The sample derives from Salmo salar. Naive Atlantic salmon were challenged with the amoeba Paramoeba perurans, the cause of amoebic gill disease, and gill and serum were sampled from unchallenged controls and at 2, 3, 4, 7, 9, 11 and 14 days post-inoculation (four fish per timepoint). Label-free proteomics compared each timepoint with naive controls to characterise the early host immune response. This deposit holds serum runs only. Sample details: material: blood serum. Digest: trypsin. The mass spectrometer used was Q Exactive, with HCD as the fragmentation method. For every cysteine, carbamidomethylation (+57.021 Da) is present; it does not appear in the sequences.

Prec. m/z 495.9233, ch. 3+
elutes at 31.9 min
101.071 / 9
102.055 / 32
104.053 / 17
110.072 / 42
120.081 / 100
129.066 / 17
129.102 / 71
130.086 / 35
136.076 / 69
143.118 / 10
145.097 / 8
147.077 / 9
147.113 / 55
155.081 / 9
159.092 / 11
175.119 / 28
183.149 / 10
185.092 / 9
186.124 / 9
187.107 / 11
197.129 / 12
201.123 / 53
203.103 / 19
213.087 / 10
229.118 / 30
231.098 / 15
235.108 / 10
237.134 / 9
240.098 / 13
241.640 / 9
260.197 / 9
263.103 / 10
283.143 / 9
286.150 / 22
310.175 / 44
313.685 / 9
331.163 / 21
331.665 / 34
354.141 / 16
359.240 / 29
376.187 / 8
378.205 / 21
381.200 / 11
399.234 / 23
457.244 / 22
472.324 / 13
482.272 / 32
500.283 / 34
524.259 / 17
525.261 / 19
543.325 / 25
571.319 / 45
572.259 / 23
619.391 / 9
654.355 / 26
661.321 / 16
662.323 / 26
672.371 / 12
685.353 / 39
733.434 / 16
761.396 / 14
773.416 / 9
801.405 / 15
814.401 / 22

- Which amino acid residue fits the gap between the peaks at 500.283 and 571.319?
  The distance between the peaks is 71.036, which fits the residue mass of alanine (A), 71.037.

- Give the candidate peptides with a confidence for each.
  RELTATELDFYK
Conf.: high

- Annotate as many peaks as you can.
  imm E: 102.06
imm F: 120.08
y1-18: 129.10
y1-17: 130.09
imm Y: 136.08
y2-17^2: 147.08
y1: 147.11
int. LD-28: 201.12
int. TE-28: 203.10
int. TE-18: 213.09
int. LD: 229.12
int. TE: 231.10
int. DF-28: 235.11
b4-18^2: 241.64
int. DF: 263.10
b2: 286.15
y2: 310.18
int. LDF: 376.19
b3: 399.23
y3: 457.24
b4-18: 482.27
b4: 500.28
a5: 543.33
b5: 571.32
b6-18: 654.36
b11-18^2: 661.32
b6: 672.37
y5: 685.35
a7: 773.42
b7: 801.41
y6: 814.40

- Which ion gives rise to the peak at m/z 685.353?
  At m/z 685.353: y5, corresponding to the last 5 residues (LDFYK), charge 1+.

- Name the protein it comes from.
  Apolipoprotein M (LOC123727780, A0ABM3D219), residues 161 to 172; number of other genes with the same peptide: 1.

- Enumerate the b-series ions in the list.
  b2, b3, b4, b5, b6 and b7.